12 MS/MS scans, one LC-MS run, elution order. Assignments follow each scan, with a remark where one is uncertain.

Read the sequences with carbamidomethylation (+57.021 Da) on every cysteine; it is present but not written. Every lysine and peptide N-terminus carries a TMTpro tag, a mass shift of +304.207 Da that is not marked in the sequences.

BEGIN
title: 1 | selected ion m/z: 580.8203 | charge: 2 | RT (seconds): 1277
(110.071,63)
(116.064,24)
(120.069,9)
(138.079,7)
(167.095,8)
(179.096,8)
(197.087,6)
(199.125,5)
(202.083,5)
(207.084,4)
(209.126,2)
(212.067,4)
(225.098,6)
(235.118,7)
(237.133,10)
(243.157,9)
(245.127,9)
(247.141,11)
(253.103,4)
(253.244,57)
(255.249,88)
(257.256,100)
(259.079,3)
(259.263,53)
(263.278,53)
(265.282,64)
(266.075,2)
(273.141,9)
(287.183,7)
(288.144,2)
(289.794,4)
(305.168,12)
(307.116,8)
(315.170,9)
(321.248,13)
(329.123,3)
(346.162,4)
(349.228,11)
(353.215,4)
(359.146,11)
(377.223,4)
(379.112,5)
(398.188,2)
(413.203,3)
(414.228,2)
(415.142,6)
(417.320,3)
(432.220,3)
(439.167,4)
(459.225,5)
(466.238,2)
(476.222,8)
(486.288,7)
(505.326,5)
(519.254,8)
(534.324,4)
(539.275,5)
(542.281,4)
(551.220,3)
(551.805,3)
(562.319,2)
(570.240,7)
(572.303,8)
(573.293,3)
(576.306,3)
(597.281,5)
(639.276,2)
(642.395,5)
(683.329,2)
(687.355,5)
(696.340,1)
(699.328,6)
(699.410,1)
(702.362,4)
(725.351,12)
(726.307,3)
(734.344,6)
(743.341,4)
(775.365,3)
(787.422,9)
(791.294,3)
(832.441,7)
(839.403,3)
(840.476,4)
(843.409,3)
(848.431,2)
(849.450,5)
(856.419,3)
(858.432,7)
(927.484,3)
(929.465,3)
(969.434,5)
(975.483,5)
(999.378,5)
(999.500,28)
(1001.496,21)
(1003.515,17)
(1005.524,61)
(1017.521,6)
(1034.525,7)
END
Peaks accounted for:
imm. H: 110.071
y3: 432.220
b2: 505.326
y4: 519.254
p-NH3^2: 572.303
y5-NH3: 639.276
b3: 642.395
y6-NH3: 726.307
y6: 743.341
Peptide candidates:
1) LSHSQER - 0.85
Mods: only the fixed ones
Bonds covered: 4 of 6

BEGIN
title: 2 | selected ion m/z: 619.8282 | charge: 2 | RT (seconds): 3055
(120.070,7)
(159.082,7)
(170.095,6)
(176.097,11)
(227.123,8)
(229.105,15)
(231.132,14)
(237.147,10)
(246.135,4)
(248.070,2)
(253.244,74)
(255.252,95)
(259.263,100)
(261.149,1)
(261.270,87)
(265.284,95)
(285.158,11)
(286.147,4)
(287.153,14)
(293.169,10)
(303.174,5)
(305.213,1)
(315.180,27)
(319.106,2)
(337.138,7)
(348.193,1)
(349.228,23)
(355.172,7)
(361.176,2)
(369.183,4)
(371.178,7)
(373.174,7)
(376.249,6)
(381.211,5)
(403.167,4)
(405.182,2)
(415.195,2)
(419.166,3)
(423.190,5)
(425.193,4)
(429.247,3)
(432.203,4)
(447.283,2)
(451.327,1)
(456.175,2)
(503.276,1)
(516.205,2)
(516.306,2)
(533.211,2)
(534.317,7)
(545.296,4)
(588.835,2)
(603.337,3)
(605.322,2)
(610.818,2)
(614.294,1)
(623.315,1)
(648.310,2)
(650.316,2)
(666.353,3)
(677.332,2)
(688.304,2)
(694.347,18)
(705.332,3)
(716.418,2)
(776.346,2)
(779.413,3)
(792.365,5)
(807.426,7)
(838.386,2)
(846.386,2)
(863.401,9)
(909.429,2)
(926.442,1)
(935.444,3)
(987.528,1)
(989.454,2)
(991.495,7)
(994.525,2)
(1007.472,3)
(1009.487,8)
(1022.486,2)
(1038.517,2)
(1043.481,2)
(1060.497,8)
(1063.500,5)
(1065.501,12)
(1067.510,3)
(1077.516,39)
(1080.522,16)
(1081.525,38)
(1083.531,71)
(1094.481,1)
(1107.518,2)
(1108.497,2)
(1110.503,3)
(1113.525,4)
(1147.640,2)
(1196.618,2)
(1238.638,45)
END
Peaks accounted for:
y3-NH3: 286.147
y3: 303.174
whole tag: 305.213
b1: 376.249
y4-NH3: 415.195
y8-H2O^2: 423.190
y8^2: 432.203
b2: 447.283
b3-H2O: 516.306
b3: 534.317
y5: 545.296
p-H2O^2: 610.818
a4: 666.353
y6-NH3: 688.304
b4: 694.347
y6: 705.332
y7: 792.365
b5: 807.426
y8-NH3: 846.386
y8: 863.401
p: 1238.638
Peptide candidates:
1) AASCLEGAR - 0.90
Mods: only the fixed ones
Bonds covered: 6 of 8

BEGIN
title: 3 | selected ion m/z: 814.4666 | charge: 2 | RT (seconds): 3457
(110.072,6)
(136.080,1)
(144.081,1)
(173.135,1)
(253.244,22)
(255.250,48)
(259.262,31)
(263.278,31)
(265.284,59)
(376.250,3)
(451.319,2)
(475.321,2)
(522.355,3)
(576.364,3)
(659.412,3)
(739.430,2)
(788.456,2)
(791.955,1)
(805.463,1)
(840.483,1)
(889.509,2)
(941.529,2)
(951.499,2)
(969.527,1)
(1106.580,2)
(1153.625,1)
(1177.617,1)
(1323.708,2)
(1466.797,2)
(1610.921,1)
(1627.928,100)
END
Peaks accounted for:
imm. H: 110.072
y1: 451.319
y2: 522.355
b4: 739.430
y4: 788.456
p-H2O^2: 805.463
b5: 840.483
y5: 889.509
b7: 1106.580
b8: 1177.617
p: 1627.928
Peptide candidates:
1) GTYLTHEAK - 0.50
2) GTYLTEHAK - 0.40
The peaks leave doubt about the order of one residue pair.

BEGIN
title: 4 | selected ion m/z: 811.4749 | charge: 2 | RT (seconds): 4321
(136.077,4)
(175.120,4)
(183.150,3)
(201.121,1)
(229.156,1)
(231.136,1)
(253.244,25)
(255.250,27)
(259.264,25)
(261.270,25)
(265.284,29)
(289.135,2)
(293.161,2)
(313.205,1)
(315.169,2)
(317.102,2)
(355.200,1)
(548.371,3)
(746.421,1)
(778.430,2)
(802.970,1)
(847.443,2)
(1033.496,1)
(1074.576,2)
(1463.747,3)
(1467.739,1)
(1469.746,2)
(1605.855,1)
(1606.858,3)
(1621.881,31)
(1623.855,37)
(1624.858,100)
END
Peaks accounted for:
y2: 548.371
p-NH3^2: 802.970
b7: 1074.576
Peptide candidates:
1) ALQEAEQPK - 0.60

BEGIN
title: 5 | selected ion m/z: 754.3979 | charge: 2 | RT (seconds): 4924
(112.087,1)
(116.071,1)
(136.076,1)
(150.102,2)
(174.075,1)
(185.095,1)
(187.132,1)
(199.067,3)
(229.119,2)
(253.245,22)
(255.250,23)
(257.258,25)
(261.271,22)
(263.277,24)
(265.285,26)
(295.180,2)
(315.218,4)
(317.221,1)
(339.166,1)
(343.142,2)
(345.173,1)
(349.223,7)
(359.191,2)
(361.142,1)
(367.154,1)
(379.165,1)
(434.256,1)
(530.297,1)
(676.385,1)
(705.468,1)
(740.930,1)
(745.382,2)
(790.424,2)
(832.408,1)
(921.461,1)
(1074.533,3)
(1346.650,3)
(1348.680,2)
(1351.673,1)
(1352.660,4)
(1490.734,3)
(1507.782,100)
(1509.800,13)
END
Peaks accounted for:
imm. R-NH3: 112.087
b1: 434.256
b3: 676.385
p-H2O^2: 745.382
b4: 790.424
y7: 832.408
b5: 921.461
y9: 1074.533
p: 1507.782
Peptide candidates:
1) EIENMGNQLR - 0.90
Mods: only the fixed ones
Bonds covered: 4 of 9

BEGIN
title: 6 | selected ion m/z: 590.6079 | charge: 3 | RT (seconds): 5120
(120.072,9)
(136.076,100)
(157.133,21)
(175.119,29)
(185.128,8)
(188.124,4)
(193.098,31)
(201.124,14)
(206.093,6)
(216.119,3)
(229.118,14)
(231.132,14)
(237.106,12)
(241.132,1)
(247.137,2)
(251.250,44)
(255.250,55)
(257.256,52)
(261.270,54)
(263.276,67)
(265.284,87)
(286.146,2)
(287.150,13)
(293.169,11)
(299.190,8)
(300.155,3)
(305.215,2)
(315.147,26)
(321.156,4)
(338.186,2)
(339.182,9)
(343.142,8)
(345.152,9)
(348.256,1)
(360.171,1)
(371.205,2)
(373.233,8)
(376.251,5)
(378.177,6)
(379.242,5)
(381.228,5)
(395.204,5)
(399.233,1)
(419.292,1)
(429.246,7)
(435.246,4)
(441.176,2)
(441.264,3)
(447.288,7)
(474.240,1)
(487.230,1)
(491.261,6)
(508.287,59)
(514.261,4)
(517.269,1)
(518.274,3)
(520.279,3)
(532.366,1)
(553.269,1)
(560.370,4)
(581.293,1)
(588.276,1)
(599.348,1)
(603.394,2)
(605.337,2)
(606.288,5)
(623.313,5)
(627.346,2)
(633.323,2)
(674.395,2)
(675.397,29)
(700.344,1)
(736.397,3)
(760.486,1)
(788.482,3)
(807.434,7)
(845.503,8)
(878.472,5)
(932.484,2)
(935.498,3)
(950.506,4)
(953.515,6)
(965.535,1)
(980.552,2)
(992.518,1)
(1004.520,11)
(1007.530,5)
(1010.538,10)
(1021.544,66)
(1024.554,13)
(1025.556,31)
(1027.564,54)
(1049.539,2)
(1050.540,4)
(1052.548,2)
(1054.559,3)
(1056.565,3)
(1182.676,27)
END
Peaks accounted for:
imm. Y: 136.076
y1: 175.119
whole tag: 305.215
y8^2: 487.230
y4: 553.269
b2: 581.293
y5: 700.344
Peptide candidates:
1) EM[Oxidation]TDAAMFYTNR - 0.75
2) EMTDAAM[Oxidation]FYTNR - 0.05
Positional isomers that this scan does not fully resolve.

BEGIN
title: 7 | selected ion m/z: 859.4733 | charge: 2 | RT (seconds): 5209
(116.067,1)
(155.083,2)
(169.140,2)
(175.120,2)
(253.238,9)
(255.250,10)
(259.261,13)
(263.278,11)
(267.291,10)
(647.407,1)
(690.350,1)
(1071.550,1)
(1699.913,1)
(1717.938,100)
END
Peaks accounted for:
y1: 175.120
b3: 647.407
y11: 1071.550
p: 1717.938
Peptide candidates:
1) QTLGPVLESGGEAR - 0.60

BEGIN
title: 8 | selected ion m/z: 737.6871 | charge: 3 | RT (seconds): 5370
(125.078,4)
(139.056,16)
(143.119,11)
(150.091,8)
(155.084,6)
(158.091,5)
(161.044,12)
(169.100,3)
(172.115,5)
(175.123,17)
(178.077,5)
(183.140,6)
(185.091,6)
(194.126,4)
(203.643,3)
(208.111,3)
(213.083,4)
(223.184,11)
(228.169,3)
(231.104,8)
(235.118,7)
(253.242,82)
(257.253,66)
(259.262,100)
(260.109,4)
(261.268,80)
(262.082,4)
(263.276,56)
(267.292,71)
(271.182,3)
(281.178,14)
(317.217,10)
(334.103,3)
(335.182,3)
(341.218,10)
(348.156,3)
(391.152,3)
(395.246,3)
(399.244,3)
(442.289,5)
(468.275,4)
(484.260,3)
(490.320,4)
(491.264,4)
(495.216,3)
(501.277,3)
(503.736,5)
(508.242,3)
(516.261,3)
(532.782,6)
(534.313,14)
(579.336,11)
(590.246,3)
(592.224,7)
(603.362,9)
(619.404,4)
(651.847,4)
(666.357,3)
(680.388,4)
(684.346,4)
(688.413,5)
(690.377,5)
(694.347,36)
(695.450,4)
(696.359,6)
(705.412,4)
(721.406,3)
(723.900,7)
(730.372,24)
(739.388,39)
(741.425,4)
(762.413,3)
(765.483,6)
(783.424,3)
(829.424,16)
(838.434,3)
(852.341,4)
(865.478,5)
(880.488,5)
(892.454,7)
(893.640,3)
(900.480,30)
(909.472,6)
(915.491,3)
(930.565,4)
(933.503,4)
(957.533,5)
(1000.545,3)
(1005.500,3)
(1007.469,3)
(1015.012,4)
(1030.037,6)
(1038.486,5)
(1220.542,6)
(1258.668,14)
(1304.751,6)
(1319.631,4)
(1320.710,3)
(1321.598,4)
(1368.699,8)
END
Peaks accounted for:
y1-NH3: 158.091
y9-H2O^2: 491.264
b2: 534.313
a3: 666.357
b3: 694.347
y6: 730.372
b5: 892.454
y8: 900.480
y11: 1319.631
Peptide candidates:
1) TQCPTCCVAVTEPDLR - 0.90
Mods: only the fixed ones
Bonds covered: 5 of 15

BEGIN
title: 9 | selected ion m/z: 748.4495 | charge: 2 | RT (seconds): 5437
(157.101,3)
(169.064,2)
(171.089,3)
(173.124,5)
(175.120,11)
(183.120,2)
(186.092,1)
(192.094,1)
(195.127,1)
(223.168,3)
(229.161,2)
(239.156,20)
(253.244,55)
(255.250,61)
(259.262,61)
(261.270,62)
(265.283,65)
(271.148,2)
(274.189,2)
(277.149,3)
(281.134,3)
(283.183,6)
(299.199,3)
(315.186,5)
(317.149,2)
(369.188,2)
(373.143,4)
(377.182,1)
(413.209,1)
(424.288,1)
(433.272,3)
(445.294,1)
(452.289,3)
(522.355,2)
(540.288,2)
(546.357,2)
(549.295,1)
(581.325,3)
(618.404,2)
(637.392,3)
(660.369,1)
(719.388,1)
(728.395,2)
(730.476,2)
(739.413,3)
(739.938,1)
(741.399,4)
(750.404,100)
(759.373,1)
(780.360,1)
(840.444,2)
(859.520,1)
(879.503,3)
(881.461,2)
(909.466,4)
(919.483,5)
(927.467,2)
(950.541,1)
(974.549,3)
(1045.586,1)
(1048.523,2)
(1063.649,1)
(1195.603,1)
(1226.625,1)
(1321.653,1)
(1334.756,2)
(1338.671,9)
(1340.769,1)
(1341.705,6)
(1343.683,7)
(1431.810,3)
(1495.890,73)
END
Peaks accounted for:
b1: 433.272
y2: 522.355
b2: 546.357
y3: 637.392
b4: 730.476
p-NH3^2: 739.938
b5: 859.520
y5: 879.503
y6: 950.541
b6: 974.549
b7: 1045.586
p: 1495.890
Peptide candidates:
1) QLALEDAK - 0.90
Mods: only the fixed ones
Bonds covered: 7 of 7

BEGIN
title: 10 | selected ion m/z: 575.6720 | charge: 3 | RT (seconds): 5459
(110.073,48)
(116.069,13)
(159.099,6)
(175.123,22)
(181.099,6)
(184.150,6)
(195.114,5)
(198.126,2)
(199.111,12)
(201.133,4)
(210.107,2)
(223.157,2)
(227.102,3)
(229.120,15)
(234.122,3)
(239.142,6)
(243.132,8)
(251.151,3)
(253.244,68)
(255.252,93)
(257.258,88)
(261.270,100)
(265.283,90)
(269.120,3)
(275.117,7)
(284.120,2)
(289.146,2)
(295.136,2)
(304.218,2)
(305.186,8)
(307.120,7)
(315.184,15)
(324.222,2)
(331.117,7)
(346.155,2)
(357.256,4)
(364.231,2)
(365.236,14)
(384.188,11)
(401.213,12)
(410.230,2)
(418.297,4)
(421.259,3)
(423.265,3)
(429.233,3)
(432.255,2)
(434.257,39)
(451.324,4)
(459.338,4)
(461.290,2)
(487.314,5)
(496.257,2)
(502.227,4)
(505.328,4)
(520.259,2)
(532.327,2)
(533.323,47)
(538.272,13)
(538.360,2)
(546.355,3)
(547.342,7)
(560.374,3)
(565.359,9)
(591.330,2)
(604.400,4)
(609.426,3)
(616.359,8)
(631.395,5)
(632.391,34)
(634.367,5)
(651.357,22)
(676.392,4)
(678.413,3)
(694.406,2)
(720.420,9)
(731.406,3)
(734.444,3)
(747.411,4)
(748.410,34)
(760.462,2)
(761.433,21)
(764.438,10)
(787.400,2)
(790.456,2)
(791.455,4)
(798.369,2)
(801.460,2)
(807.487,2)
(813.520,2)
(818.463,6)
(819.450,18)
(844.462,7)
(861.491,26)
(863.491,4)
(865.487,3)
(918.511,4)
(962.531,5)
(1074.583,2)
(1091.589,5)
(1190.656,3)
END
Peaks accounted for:
b1: 418.297
y1: 451.324
b2: 547.342
y2: 565.359
b3-H2O: 616.359
b3: 634.367
y3-H2O: 676.392
y3: 694.406
a4: 720.420
b4: 748.410
y4-NH3: 790.456
a5: 791.455
y4: 807.487
b5: 819.450
b6: 918.511
Peptide candidates:
1) LESNAVIENK - 0.90
Mods: only the fixed ones
Bonds covered: 9 of 9
Further peaks fit a co-eluting peptide: EVVETPLLHPER [z=3] - y3 401.213, b2 533.323, y4 538.272, b3 632.391, y5 651.357, b4 761.433, y6 764.438, y7 861.491, y10 1190.656

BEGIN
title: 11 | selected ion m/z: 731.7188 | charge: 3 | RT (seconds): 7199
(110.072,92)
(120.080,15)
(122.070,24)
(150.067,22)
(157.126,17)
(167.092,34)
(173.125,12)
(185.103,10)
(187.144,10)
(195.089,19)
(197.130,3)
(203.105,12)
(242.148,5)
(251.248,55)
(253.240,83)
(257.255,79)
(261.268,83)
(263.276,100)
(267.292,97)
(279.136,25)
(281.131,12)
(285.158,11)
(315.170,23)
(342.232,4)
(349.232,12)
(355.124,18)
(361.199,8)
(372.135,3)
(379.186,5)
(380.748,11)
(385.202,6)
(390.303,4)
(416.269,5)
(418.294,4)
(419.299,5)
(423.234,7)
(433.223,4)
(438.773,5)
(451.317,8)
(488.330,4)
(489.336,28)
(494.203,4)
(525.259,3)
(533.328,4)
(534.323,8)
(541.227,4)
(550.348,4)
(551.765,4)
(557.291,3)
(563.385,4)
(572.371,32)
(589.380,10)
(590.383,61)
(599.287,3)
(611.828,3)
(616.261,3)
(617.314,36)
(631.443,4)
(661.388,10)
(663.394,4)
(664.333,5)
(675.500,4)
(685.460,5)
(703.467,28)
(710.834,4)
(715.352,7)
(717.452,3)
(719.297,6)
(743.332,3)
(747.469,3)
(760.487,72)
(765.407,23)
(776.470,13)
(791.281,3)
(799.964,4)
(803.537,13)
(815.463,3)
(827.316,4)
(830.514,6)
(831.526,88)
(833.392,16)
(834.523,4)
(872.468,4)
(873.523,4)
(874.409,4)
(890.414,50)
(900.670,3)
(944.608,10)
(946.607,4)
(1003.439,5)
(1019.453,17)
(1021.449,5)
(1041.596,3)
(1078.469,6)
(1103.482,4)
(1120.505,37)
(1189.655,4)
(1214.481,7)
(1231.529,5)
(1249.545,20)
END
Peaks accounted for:
imm. H: 110.072
imm. F: 120.080
int(LGA): 242.148
a1: 390.303
b1: 418.294
y3: 423.234
b2: 489.336
b3-H2O: 572.371
b3: 590.383
y5: 617.314
b4-H2O: 685.460
b4: 703.467
b5: 760.487
b6: 831.526
y7: 833.392
y8: 890.414
b7: 944.608
y9: 1019.453
y10-NH3: 1103.482
y10: 1120.505
y11-H2O: 1231.529
y11: 1249.545
Peptide candidates:
1) LATLGALETEGTDGHTFR - 0.99
Mods: only the fixed ones
Bonds covered: 13 of 17

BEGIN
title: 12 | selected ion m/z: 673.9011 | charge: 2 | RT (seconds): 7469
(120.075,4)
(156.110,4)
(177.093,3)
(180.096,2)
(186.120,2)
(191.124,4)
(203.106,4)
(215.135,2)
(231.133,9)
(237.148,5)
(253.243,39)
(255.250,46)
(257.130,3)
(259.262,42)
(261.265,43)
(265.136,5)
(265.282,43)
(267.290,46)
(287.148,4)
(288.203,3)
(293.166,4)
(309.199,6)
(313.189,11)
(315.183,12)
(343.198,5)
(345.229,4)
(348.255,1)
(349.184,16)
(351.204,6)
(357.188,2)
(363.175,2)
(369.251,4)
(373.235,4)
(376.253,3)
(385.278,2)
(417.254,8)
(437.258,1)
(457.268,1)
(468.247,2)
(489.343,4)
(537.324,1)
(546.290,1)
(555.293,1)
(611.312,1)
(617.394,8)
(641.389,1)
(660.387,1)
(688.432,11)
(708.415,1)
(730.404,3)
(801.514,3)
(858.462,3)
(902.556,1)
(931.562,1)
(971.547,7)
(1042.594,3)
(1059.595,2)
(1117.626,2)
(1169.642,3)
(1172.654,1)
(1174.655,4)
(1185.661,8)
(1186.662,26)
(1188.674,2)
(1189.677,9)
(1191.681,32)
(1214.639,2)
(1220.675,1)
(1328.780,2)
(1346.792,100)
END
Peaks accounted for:
y4-NH3^2: 265.136
y2: 288.203
a1: 348.255
y6-NH3^2: 357.188
b1: 376.253
b2: 489.343
y4: 546.290
b3: 617.394
b4: 688.432
y6: 730.404
b5: 801.514
y7: 858.462
y8: 971.547
b7-NH3: 1042.594
b7: 1059.595
p: 1346.792
Peptide candidates:
1) ALQALEELR - 0.90
Mods: only the fixed ones
Bonds covered: 6 of 8

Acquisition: The sample analysed here came from Cricetulus griseus. The study examines how S-sulfocysteine, a cysteine derivative used in feeds, is taken up and metabolized by antibody-producing CHO-K1 GS cells during a fed-batch process. Cells fed cysteine or S-sulfocysteine were sampled over culture days for metabolomics and TMT-based proteomics. These runs are high-pH fractions of one TMT-multiplexed day-10 proteome sample. Digested with trypsin. The instrument in this experiment was timsTOF Pro.